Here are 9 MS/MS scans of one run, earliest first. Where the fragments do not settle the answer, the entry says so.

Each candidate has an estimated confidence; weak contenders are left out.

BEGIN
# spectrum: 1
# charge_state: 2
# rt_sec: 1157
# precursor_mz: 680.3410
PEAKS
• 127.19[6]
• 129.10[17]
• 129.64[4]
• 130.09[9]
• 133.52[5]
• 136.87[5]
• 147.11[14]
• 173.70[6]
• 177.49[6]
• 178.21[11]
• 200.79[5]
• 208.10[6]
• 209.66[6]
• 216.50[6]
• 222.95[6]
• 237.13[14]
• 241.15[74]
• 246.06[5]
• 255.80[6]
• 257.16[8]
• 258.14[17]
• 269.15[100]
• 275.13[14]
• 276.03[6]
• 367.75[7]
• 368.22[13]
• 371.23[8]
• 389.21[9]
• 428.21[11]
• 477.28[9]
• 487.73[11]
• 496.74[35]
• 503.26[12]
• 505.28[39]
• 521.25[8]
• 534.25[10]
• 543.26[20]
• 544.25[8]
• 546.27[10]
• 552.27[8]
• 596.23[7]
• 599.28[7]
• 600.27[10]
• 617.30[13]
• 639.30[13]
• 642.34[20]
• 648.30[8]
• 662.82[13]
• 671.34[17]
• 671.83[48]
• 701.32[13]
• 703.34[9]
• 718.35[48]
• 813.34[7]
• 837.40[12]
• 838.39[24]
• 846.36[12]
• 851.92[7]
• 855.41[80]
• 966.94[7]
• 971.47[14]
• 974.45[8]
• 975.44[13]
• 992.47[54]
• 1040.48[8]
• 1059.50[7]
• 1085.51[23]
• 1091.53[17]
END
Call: [+26.0157]-ELVHHTNNNQK
Probability: 90%
PTMs: an acetaldehyde adduct on the N-terminus
Annotated peaks: y1 = 147.11 | y3 = 389.21 | y4 = 503.26 | y5 = 617.30 | y6 = 718.35 | y7 = 855.41 | y7++ = 428.21 | y8 = 992.47 | y8++ = 496.74 | y9 = 1091.53 | y9++ = 546.27 | b2 = 269.15 | b3 = 368.22 | b4 = 505.28 | b5 = 642.34 | b8 = 971.47 | b9 = 1085.51 | b9++ = 543.26 | y1-H2O = 129.10 | y1-NH3 = 130.09 | y2-H2O = 257.16 | y2-NH3 = 258.14 | y5-NH3 = 600.27 | y6-NH3 = 701.32 | y7-H2O = 837.40 | y7-NH3 = 838.39 | y8-H2O = 974.45 | y8-NH3 = 975.44 | y8-H2O++ = 487.73 | b9-H2O++ = 534.25 | a2 = 241.15 | a4 = 477.28 | prec-H2O++ = 671.34 | prec-NH3++ = 671.83 | internal VH = 237.13 | internal HH = 275.13

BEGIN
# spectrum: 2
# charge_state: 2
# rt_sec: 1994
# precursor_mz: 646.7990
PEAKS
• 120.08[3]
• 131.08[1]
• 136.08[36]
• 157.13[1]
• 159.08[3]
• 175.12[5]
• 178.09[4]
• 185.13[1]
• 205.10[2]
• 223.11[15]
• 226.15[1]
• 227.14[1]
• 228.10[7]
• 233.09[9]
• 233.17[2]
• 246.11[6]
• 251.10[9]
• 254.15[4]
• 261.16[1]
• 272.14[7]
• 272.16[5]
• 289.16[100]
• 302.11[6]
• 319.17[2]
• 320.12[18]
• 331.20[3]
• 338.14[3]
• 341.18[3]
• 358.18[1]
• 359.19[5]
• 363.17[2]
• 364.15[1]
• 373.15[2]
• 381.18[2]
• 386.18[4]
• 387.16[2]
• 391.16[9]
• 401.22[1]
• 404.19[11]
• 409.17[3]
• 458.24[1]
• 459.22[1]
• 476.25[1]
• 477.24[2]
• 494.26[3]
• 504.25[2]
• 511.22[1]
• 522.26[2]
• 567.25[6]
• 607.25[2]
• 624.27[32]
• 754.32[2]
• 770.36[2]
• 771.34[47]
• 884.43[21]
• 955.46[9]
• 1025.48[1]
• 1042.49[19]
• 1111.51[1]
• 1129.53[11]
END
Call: YSSALFGYN[+0.9840]NR
Probability: 99%
PTMs: deamidation on N9
Annotated peaks: y1 = 175.12 | y2 = 289.16 | y3 = 404.19 | y4 = 567.25 | y5 = 624.27 | y6 = 771.34 | y6++ = 386.18 | y7 = 884.43 | y8 = 955.46 | y9 = 1042.49 | y10 = 1129.53 | b2 = 251.10 | b3 = 338.14 | b4 = 409.17 | b5 = 522.26 | y2-NH3 = 272.14 | y3-NH3 = 387.16 | y5-NH3 = 607.25 | y6-NH3 = 754.32 | y10-H2O = 1111.51 | b2-H2O = 233.09 | b3-H2O = 320.12 | b4-H2O = 391.16 | b5-H2O = 504.25 | a2 = 223.11 | a4 = 381.18 | a5 = 494.26 | internal SA-CO = 131.08 | internal AL-CO = 157.13 | internal SA = 159.08 | internal AL = 185.13 | internal FG = 205.10 | internal SSA-H2O = 228.10 | internal LF-CO = 233.17 | internal SSA = 246.11 | internal SAL-H2O = 254.15 | internal LF = 261.16 | internal SAL = 272.16 | internal SSAL = 359.19 | Imm-F = 120.08 | Imm-Y = 136.08

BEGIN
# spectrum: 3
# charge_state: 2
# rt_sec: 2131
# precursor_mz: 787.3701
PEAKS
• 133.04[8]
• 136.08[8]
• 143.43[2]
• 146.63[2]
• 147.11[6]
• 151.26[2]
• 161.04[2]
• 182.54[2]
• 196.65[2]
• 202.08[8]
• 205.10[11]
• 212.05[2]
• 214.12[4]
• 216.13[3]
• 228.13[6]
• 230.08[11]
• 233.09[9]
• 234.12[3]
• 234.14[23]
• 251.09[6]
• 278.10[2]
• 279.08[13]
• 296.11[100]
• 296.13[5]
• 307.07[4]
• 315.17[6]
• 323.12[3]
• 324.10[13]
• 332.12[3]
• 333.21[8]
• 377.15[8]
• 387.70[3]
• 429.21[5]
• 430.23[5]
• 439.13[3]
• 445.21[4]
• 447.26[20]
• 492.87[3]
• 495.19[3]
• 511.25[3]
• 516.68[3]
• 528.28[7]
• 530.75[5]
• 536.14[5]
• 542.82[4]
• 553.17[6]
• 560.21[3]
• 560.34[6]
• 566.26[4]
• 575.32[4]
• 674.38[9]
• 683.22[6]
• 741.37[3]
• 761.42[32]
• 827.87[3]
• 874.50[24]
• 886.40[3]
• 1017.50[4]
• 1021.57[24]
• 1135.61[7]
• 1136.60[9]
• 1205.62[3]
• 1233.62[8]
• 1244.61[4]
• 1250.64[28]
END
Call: C[+57.0215]YN[+0.9840]NFISNINVSK
Probability: 85%
Close rivals: C[+57.0215]YNN[+0.9840]FISNINVSK, 10%
PTMs: carbamidomethylation on C1 and deamidation on N3
Annotated peaks (top candidate): y1 = 147.11 | y2 = 234.14 | y3 = 333.21 | y4 = 447.26 | y5 = 560.34 | y6 = 674.38 | y7 = 761.42 | y8 = 874.50 | y9 = 1021.57 | y10 = 1135.61 | y11 = 1250.64 | b2 = 324.10 | b3 = 439.13 | b4 = 553.17 | y2-H2O = 216.13 | y4-NH3 = 430.23 | y11-NH3 = 1233.62 | b4-NH3 = 536.14 | b5-NH3 = 683.22 | a1 = 133.04 | a2 = 296.11 | internal SN = 202.08 | internal NV = 214.12 | internal NI = 228.13 | internal N[+0.9840]N = 230.08 | internal ISN = 315.17 | internal N[+0.9840]NF = 377.15 | internal SNIN = 429.21 | Imm-Y = 136.08

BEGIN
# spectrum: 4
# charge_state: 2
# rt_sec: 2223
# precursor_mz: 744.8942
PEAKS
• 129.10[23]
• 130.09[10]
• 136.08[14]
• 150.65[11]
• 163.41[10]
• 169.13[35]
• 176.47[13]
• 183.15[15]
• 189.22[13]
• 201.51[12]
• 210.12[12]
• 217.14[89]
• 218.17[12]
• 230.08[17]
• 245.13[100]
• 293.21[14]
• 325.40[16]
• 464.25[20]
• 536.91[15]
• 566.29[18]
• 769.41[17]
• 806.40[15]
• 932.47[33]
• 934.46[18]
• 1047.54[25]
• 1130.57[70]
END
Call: IMLPTYSTYVATK selected as M+1
Probability: 90%
PTMs: none
Annotated peaks: y7 = 769.41 | y8 = 932.47 | y10 = 1130.57 | b2 = 245.13 | y1-H2O = 129.10 | y1-NH3 = 130.09 | a2 = 217.14 | Imm-Y = 136.08

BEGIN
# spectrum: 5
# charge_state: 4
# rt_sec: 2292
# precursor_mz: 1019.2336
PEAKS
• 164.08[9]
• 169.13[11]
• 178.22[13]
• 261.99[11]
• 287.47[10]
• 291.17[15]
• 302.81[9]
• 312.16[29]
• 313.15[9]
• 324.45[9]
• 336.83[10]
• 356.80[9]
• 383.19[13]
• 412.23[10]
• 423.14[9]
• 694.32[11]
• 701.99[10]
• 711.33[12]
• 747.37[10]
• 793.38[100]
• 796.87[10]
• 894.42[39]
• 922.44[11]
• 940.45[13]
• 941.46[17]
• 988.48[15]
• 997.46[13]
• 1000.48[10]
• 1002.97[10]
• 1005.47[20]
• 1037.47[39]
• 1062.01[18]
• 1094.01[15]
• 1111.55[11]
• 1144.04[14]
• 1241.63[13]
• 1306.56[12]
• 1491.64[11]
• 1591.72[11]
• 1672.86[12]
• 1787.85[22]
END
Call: TGTAM[+15.9949]HINEN[+0.9840]GRLVFANDDLVPVDAVNDHFPYNQGSK selected as M+1
Probability: 60%
Close rivals: TGTAM[+15.9949]HINENGRLVFAN[+0.9840]DDLVPVDAVNDHFPYNQGSK selected as M+1, 15%; TGTAM[+15.9949]HIN[+0.9840]ENGRLVFANDDLVPVDAVNDHFPYNQGSK selected as M+1, 10%
Annotated peaks (top candidate): y3 = 291.17 | y7 = 793.38 | y8 = 940.45 | y14 = 1591.72 | y16 = 1787.85 | y16++ = 894.42 | b17++ = 922.44 | b19++ = 1037.47 | b20++ = 1094.01 | y12-H2O++ = 694.32 | b4-H2O = 313.15 | b14-H2O++ = 747.37 | internal PVD = 312.16 | internal PVDA = 383.19 | y8 M+1 = 941.46

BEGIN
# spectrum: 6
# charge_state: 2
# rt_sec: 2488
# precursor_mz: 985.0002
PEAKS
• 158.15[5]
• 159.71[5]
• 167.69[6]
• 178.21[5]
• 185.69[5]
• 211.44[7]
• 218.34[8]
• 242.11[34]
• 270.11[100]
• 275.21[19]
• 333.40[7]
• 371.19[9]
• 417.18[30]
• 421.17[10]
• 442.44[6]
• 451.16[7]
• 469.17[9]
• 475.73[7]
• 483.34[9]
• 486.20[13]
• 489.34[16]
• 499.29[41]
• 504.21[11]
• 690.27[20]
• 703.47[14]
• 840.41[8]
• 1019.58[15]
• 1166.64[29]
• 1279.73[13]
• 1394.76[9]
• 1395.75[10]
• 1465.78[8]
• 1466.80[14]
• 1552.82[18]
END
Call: [+26.0157]-ENFSADIFNSDTITLKK
Probability: 90%
PTMs: an acetaldehyde adduct on the N-terminus
Annotated peaks: y2 = 275.21 | y4 = 489.34 | y6 = 703.47 | y9 = 1019.58 | y10 = 1166.64 | y11 = 1279.73 | y12 = 1394.76 | y13 = 1465.78 | y14 = 1552.82 | b2 = 270.11 | b3 = 417.18 | b4 = 504.21 | b6 = 690.27 | b4-H2O = 486.20 | a2 = 242.11 | internal FSAD = 421.17 | y12 M+1 = 1395.75

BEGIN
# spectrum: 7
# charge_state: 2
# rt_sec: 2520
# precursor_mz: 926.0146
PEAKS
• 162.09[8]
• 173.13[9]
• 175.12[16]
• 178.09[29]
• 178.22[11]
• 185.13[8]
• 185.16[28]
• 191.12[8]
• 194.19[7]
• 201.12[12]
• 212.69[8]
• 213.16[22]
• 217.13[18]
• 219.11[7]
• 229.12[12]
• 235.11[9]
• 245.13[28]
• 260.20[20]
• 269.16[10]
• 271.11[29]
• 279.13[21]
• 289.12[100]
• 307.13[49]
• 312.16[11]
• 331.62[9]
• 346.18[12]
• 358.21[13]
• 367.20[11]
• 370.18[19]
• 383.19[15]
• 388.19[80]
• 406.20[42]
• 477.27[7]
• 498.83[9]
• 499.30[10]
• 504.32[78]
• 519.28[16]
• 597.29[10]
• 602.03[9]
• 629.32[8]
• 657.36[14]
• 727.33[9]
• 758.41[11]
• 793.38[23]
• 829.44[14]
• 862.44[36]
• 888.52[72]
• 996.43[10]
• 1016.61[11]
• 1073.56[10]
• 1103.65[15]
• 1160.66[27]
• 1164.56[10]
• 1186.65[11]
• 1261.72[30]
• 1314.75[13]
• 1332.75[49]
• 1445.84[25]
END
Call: [+42.0106]-YTVIATGSKPSSLPFIK
Probability: 90%
PTMs: acetylation on the N-terminus
Annotated peaks: y2 = 260.20 | y4 = 504.32 | y8 = 888.52 | y10 = 1103.65 | y11 = 1160.66 | y12 = 1261.72 | y13 = 1332.75 | y14 = 1445.84 | b2 = 307.13 | b3 = 406.20 | b4 = 519.28 | y13-H2O = 1314.75 | b2-H2O = 289.12 | b3-H2O = 388.19 | a1 = 178.09 | a2 = 279.13 | internal TV-CO = 173.13 | internal IA = 185.13 | internal VI-CO = 185.16 | internal TV = 201.12 | internal VI = 213.16 | internal PF-CO = 217.13 | internal PF = 245.13 | internal LPF = 358.21

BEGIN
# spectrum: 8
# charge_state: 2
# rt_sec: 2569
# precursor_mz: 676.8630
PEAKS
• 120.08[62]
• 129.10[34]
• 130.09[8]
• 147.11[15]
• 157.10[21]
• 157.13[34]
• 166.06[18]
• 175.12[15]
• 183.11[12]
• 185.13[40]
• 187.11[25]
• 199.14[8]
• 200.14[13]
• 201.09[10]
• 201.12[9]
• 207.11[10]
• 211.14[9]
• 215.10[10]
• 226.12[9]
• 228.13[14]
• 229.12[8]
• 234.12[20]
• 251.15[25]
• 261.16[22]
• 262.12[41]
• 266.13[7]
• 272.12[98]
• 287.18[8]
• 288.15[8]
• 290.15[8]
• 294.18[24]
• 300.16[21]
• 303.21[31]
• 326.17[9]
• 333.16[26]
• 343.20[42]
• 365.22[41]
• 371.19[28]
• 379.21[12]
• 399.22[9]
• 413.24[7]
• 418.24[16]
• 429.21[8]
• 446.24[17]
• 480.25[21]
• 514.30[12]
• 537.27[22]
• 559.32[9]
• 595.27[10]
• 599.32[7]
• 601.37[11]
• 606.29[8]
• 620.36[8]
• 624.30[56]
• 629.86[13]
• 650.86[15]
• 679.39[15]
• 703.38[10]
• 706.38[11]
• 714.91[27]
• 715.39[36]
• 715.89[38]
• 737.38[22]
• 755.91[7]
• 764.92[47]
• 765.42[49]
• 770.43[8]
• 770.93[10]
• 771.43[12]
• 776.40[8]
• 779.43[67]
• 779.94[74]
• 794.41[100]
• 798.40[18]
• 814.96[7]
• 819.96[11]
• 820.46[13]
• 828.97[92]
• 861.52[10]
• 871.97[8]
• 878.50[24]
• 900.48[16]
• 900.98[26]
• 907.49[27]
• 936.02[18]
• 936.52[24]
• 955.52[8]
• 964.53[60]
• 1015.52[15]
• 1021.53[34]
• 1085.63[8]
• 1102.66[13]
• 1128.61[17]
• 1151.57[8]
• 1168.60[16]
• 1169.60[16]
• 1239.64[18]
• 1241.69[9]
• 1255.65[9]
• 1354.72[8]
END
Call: IAFNLGLSGN[+0.9840]AFK
Probability: 99%
PTMs: deamidation on N10
Annotated peaks: y1 = 147.11 | y2 = 294.18 | y3 = 365.22 | y4 = 480.25 | y5 = 537.27 | y6 = 624.30 | y7 = 737.38 | y8 = 794.41 | y9 = 907.49 | y10 = 1021.53 | y11 = 1168.60 | y12 = 1239.64 | b2 = 185.13 | b4 = 446.24 | b5 = 559.32 | y1-H2O = 129.10 | y1-NH3 = 130.09 | y6-H2O = 606.29 | y8-H2O = 776.40 | y11-NH3 = 1151.57 | b4-NH3 = 429.21 | b6-NH3 = 599.32 | a2 = 157.13 | a4 = 418.24 | internal AFN = 333.16 | Imm-F = 120.08 | y11 M+1 = 1169.60

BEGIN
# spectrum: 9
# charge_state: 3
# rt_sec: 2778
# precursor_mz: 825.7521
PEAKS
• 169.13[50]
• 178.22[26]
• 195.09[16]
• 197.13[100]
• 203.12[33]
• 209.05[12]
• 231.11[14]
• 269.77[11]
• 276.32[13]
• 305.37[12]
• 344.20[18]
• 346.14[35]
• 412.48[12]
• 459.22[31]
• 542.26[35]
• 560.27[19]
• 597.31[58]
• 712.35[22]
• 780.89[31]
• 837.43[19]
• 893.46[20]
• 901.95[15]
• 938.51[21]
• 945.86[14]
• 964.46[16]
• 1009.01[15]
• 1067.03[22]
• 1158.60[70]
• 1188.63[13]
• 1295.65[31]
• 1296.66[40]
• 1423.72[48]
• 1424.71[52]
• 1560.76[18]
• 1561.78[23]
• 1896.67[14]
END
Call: [+26.0157]-LGFDTIEIHGAHGYLIDQFFR
Probability: 90%
PTMs: an acetaldehyde adduct on the N-terminus
Annotated peaks: y4 = 597.31 | y5 = 712.35 | y7 = 938.51 | y9 = 1158.60 | y10 = 1295.65 | y12 = 1423.72 | y13 = 1560.76 | y13++ = 780.89 | y14++ = 837.43 | y15++ = 901.95 | y17++ = 1009.01 | b2 = 197.13 | b3 = 344.20 | b4 = 459.22 | b5 = 560.27 | b5-H2O = 542.26 | a2 = 169.13 | internal HG = 195.09 | y10 M+1 = 1296.66 | y12 M+1 = 1424.71

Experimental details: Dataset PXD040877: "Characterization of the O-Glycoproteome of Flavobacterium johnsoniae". The sample derives from Flavobacterium johnsoniae UW101. The sample: strain: UW101; extract: SDS-PAGE gel bands, trypsin digest. The proteins had been digested by trypsin. Tandem mass spectra were obtained on Orbitrap Fusion Lumos.